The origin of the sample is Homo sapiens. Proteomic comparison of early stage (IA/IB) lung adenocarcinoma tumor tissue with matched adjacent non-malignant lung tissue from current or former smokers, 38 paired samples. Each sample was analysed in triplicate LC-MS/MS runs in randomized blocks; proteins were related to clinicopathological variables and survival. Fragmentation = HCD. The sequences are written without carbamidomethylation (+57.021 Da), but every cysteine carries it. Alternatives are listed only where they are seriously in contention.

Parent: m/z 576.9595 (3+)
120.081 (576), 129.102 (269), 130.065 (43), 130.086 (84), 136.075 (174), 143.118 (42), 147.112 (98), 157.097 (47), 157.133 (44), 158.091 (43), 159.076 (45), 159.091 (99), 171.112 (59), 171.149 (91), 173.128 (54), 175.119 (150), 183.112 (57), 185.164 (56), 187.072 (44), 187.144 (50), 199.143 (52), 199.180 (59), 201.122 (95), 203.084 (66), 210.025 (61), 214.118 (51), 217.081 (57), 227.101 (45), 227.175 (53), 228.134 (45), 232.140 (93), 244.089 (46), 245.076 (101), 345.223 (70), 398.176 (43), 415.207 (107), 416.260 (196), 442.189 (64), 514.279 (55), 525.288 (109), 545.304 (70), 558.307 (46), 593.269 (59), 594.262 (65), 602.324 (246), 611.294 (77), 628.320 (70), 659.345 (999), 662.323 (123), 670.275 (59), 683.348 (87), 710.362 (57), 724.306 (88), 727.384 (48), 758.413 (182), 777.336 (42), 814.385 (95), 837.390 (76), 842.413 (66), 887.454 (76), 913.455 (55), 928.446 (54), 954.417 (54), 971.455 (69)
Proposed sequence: [+43.0058]-WGKVNVDEVGGEALGR
Estimated confidence: 0.99
PTMs: carbamylation on the N-terminus | Precursor error: -1.4 ppm | Intensity explained: 54% | Backbone bonds with an ion: 13 of 15 | Protein match: Hemoglobin subunit beta (HBB, P68871) | Neutral mass: 1727.857 Da
Peak assignments:
| m/z | ion |
|---|---|
| 659.345 | y7 |
| 129.102 | internal VG-CO |
| 602.324 | y6 |
| 416.260 | y4 |
| 758.413 | y8 |
| 175.119 | y1 |
| 415.207 | b3 |
| 245.076 | internal DE |
| 159.091 | imm. W |
| 232.140 | y2 |
| 611.294 | b5-NH3 |
| 887.454 | y9 |
| 628.320 | b5 |
| 345.223 | y3 |
| 545.304 | y5 |
| 971.455 | b8 |
| 842.413 | b7 |
| 171.112 | internal LG |
| 217.081 | internal DE-CO |
| 710.362 | b6-NH3 |
| 514.279 | b4 |
| 214.118 | internal VN |
| 727.384 | b6 |
| 157.097 | internal VG |
| 159.076 | internal GE-CO |
| 187.072 | internal GE |
| 158.091 | y1-NH3 |
| 143.118 | internal LG-CO |